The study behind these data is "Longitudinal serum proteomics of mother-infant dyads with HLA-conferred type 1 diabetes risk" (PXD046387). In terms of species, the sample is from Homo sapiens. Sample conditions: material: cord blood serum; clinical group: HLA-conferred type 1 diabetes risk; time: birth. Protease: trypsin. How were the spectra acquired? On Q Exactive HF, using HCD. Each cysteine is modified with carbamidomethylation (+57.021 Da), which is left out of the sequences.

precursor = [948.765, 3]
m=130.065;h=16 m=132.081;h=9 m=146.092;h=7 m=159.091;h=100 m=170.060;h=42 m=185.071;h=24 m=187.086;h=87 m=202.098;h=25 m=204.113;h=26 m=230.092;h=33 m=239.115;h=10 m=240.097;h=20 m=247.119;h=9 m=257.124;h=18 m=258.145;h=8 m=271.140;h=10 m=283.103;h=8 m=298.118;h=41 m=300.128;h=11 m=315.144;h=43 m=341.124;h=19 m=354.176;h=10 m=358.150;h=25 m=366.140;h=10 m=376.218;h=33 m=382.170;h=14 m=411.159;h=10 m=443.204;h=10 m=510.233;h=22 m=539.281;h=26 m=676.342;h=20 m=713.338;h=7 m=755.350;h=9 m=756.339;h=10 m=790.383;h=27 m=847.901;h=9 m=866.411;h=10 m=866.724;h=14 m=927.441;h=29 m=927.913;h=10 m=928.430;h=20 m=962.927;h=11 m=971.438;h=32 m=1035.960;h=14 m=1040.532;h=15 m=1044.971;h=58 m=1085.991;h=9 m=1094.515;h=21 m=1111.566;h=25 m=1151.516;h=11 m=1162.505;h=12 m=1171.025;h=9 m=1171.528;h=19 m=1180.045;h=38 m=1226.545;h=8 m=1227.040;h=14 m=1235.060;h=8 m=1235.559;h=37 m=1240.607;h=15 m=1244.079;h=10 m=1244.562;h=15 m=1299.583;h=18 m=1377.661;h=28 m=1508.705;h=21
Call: [+43.0058]-WQQGNVFSCSVMHEALHNHYTQK
Probability: 0.50
Observed mass: 2843.273 Da
Ion assignments:
m=130.065;h=16(none) m=132.081;h=9(none) m=146.092;h=7(none) m=159.091;h=100(imm(W)) m=170.060;h=42(none) m=185.071;h=24(none) m=187.086;h=87(none) m=202.098;h=25(a1) m=204.113;h=26(none) m=230.092;h=33(b1) m=239.115;h=10(none) m=240.097;h=20(none) m=247.119;h=9(none) m=257.124;h=18(internal-QQ) m=258.145;h=8(y2-NH3) m=271.140;h=10(internal-GNV) m=283.103;h=8(none) m=298.118;h=41(none) m=300.128;h=11(internal-QGN) m=315.144;h=43(none) m=341.124;h=19(b2-NH3) m=354.176;h=10(none) m=358.150;h=25(b2) m=366.140;h=10(none) m=376.218;h=33(y3) m=382.170;h=14(none) m=411.159;h=10(none) m=443.204;h=10(none) m=510.233;h=22(none) m=539.281;h=26(y4) m=676.342;h=20(y5) m=713.338;h=7(none) m=755.350;h=9(none) m=756.339;h=10(b6) m=790.383;h=27(y6) m=847.901;h=9(y14++) m=866.411;h=10(none) m=866.724;h=14(none) m=927.441;h=29(y7) m=927.913;h=10(y15++) m=928.430;h=20(none) m=962.927;h=11(y16-NH3++) m=971.438;h=32(y16++) m=1035.960;h=14(y17-H2O++) m=1040.532;h=15(y8) m=1044.971;h=58(y17++) m=1085.991;h=9(y18-NH3++) m=1094.515;h=21(y18++) m=1111.566;h=25(y9) m=1151.516;h=11(y19++) m=1162.505;h=12(none) m=1171.025;h=9(y20-H2O++) m=1171.528;h=19(y20-NH3++) m=1180.045;h=38(y20++) m=1226.545;h=8(none) m=1227.040;h=14(none) m=1235.060;h=8(y21-H2O++) m=1235.559;h=37(y21-NH3++) m=1240.607;h=15(y10) m=1244.079;h=10(y21++) m=1244.562;h=15(none) m=1299.583;h=18(y22-NH3++) m=1377.661;h=28(y11) m=1508.705;h=21(y12)